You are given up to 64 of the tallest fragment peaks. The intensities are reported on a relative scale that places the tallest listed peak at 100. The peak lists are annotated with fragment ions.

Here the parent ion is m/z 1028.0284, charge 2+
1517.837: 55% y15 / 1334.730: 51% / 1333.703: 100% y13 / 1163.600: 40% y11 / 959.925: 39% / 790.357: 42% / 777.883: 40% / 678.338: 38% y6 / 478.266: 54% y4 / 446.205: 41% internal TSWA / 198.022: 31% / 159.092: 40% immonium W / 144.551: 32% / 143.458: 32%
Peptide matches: {"YTSWAIGLSVADLAESIMK": 0.90}
PTMs: none
Formula: C93H147N21O29S
Intensity explained: 58%
Source protein: L-lactate dehydrogenase A chain (LDHA, P00338)
Organism: Homo sapiens
Measured neutral mass: 2054.042 Da
Termini: one end was not made by the enzyme

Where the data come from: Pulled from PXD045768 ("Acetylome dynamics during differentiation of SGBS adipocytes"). The sample is from Homo sapiens. Sample details: strain: SGBS; material: differentiating adipocytes (cells); treatment: adipogenic differentiation; extract: acetyl-lysine immunoaffinity enriched peptides. Proteolysis: trypsin. Mass spectrometer used: Q Exactive HF.